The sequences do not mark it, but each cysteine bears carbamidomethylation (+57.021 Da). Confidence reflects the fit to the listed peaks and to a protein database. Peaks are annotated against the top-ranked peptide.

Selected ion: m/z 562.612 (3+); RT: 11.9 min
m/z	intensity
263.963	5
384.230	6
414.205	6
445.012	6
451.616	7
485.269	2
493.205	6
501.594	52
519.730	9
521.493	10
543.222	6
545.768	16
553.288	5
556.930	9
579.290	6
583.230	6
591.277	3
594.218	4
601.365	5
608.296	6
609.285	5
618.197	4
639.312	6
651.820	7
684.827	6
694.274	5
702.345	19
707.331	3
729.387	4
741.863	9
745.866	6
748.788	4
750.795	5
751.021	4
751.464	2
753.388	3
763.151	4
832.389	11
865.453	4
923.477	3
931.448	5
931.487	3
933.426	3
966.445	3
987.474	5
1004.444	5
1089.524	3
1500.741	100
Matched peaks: 608.296 (y(6)); 832.389 (y(8)); 931.448 (y(9)); 1089.524 (y(11)); 702.345 (y(14)^2+); 1500.741 (y(15)); 591.277 (y(6)-17); 741.863 (y(15)-18^2+); 579.290 (b(6)-18); 556.930 (precursor-17^3+)
What it could be:
* GQPSQVSAVSHGSSTTR (probable)
Chemical formula: C67H112N24O27; Explained intensity: 42%; Bonds covered: 6 of 16; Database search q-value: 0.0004; Protein: Zinc metalloprotease (CCNA_02914, A0A0H3CAA6); Residues: 513-529; Observed mass: 1684.814 Da

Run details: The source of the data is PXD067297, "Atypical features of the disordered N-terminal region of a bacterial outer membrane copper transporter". In terms of species, the sample is from Caulobacter vibrioides NA1000. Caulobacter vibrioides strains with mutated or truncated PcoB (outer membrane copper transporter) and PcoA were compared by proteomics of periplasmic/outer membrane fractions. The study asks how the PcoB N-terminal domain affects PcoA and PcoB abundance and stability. Recorded for this sample: strain: NA1000; medium: PYE. Proteolysis: trypsin. Note that the instrument was timsTOF Pro.